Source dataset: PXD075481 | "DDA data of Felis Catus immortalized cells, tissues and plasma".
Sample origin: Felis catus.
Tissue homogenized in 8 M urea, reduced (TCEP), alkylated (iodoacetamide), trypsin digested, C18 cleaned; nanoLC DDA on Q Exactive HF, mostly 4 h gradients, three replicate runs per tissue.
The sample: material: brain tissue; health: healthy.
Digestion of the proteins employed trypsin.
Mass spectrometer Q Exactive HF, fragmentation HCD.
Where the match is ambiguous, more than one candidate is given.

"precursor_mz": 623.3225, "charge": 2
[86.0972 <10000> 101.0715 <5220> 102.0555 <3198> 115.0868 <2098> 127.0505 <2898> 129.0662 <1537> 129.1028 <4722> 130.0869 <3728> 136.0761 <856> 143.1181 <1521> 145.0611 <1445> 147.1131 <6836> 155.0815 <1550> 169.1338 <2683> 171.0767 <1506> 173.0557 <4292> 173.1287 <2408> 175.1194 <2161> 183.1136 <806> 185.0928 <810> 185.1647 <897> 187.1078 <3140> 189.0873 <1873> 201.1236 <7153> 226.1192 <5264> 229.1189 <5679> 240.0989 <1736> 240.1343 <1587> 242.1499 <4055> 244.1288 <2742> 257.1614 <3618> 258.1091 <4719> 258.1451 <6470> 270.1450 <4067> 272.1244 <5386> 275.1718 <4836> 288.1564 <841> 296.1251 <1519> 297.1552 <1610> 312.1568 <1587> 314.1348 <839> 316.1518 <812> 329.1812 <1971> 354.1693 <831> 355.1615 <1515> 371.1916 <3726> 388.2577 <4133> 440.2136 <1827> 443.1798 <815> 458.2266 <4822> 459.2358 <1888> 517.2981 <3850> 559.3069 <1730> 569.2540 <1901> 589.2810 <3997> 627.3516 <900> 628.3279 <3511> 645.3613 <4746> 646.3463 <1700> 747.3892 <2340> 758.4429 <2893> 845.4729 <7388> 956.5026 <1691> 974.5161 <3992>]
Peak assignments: 147.1131 = y1 | 275.1718 = y2 | 388.2577 = y3 | 517.2981 = y4 | 645.3613 = y5 | 758.4429 = y6 | 845.4729 = y7 | 974.5161 = y8 | 173.0557 = b2 | 272.1244 = b3 | 129.1028 = y1-H2O | 130.0869 = y1-NH3 | 257.1614 = y2-H2O | 258.1451 = y2-NH3 | 627.3516 = y5-H2O | 628.3279 = y5-NH3 | 956.5026 = y8-H2O | 145.0611 = a2 | 244.1288 = a3 | 173.1287 = internal SI-CO | 183.1136 = internal SI-H2O | 201.1236 = internal SI | 229.1189 = internal VE | 240.0989 = internal QE-H2O | 242.1499 = internal IQ | 258.1091 = internal QE | 316.1518 = internal VES | 329.1812 = internal SIQ | 371.1916 = internal IQE | 458.2266 = internal ESIQ | 86.0972 = imm. L/I | 101.0715 = imm. Q | 102.0555 = imm. E
Likeliest peptide: GDVESIQEIQK
Probability correct: 0.99
Competing matches: n/a
Modified residues: none
Formula: C52H88N14O21
Theoretical neutral mass: 1244.6248 Da
Error: +4.5 ppm
Bond coverage: 9 of 10
Protein's organism: Felis catus
Stretches of unproven order: G1-D2